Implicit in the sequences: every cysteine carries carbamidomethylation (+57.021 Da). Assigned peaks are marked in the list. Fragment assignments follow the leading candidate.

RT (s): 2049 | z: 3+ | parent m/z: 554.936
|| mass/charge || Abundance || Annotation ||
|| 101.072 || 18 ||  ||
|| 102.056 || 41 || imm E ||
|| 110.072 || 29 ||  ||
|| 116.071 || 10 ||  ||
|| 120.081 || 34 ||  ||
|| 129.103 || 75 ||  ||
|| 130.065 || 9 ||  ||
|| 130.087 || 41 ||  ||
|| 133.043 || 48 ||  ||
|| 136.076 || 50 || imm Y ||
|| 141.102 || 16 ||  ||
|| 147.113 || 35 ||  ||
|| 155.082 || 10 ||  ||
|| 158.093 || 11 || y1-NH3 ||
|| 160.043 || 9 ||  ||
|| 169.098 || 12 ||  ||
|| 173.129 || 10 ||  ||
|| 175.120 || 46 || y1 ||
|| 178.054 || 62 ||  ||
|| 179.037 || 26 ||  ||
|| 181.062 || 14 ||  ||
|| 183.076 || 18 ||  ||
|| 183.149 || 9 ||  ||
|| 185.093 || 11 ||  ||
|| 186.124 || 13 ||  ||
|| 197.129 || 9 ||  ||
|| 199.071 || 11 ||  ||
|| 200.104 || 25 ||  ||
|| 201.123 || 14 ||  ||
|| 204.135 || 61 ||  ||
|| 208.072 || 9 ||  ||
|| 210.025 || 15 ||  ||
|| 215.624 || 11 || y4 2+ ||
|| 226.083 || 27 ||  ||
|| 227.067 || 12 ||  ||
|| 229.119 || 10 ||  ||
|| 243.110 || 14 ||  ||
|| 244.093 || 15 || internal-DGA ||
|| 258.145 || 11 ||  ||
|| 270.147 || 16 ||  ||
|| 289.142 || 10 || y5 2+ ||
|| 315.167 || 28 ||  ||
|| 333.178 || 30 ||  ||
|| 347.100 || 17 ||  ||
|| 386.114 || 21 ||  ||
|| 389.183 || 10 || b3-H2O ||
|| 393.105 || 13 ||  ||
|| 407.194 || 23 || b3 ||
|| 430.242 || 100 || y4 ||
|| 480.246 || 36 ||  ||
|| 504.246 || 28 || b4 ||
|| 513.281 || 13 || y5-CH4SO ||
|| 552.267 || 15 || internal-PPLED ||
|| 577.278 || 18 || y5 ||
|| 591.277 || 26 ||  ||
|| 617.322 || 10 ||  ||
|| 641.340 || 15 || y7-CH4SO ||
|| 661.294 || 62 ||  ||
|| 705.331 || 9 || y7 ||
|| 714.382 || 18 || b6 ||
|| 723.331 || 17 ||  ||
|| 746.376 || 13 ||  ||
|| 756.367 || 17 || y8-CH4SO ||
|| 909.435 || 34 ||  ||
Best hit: KYDPPLEDGAM[Oxidation]PSAR
Chance of being right: 0.99
Chemical formula: C71H111N19O25S
Matched intensity: 30%
Cleavages seen: 7 of 14
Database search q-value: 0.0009
Specificity: one end was not made by the enzyme

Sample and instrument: Source organism: Homo sapiens. Recorded for this sample: strain: SK-MEL-103; material: cells; treatment: bait: empty vector (FLAG-S); extract: tandem affinity purification (anti-FLAG then S-protein). Digested with trypsin. The fragmentation method was HCD, and the measurements were made on Q Exactive.